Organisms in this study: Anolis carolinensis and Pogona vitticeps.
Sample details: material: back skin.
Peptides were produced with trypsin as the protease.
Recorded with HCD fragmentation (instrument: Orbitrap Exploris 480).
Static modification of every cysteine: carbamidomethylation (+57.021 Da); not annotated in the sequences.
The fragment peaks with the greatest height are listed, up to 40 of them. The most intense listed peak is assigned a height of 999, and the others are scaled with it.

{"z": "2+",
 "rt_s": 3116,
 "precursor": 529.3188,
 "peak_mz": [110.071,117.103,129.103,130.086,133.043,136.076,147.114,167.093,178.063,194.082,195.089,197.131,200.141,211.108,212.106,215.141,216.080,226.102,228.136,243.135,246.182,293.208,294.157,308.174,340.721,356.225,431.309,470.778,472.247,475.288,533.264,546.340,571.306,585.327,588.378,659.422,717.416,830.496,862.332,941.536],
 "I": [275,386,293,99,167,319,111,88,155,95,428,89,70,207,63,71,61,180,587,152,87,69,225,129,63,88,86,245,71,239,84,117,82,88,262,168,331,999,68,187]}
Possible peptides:
1. VQLELTQVK (99%)
Mods: none | Elemental formula: C47H84N12O15 | Calculated monoisotopic mass: 1056.6179 Da | Error: +4.9 ppm | Cleavages seen: 6 of 8 | Taxon: Pogona vitticeps | Stretches of unproven order: V1-Q2, T6-Q7
Interpreted peaks:
y1: 147.114
y2: 246.182
y4: 475.288
y5: 588.378
y6: 717.416
y7: 830.496
b2: 228.136
y1-H2O: 129.103
y1-NH3: 130.086
y8-NH3: 941.536
y8-H2O^2: 470.778
b2-NH3: 211.108
a2: 200.141
internal-LT-H2O: 197.131
internal-LT: 215.141
internal-LE: 243.135